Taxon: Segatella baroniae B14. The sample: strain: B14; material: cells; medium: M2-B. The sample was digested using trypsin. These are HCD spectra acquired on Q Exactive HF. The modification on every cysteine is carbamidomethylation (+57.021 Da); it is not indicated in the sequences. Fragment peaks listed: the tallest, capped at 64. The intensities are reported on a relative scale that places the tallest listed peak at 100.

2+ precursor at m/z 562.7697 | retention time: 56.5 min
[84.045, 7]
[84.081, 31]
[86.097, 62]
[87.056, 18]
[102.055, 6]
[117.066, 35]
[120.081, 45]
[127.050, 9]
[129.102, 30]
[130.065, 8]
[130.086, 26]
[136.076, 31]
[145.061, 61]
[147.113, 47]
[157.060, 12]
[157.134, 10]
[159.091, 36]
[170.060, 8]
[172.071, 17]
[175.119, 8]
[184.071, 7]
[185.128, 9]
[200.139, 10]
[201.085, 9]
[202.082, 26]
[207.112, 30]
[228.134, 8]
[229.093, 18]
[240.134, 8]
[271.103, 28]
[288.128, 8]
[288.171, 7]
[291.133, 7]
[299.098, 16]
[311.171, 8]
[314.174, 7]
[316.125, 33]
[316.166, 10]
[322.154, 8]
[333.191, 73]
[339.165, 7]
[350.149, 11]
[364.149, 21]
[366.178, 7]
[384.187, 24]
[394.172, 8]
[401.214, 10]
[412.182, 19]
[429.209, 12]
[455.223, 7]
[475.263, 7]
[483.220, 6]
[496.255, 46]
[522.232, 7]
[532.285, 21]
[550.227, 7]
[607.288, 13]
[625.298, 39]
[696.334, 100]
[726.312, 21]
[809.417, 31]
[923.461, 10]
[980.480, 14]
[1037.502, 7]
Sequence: SGGNLAEYWK
Assignment confidence: 99%
Other possibilities: none close
Modifications: none
Precursor mass error: -4.4 ppm
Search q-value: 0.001
Protein: Beta-galactosidase (PBR_1723, D8DW02)
Protein positions: 555-564
Species: Segatella baroniae
Precursor neutral mass: 1123.525 Da
Peptide ends: one end was not made by the enzyme
Identified fragments:
147.113  y1 +K
333.191  y2 +W
496.255  y3 +Y
625.298  y4 +E
696.334  y5 +A
809.417  y6 +L
923.461  y7 +N
980.480  y8 +G
1037.502  y9 +G
145.061  b2 +SG
202.082  b3 +G
316.125  b4 +N
429.209  b5 +L
129.102  y1-H2O
130.086  y1-NH3
316.166  y2-NH3
607.288  y4-H2O
127.050  b2-H2O
184.071  b3-H2O
299.098  b4-NH3
412.182  b5-NH3
483.220  b6-NH3
117.066  a2
288.128  a4
401.214  a5
157.134  int(LA-CO)
172.071  int(GN)
185.128  int(LA)
200.139  int(NL-CO)
201.085  int(AE)
228.134  int(NL)
229.093  int(GGN)
322.154  int(YW-CO)
350.149  int(YW)
364.149  int(AEY)
550.227  int(AEYW)
84.045  immonium E-H2O
84.081  immonium K-NH3
86.097  immonium L/I
87.056  immonium N
102.055  immonium E
136.076  immonium Y
159.091  immonium W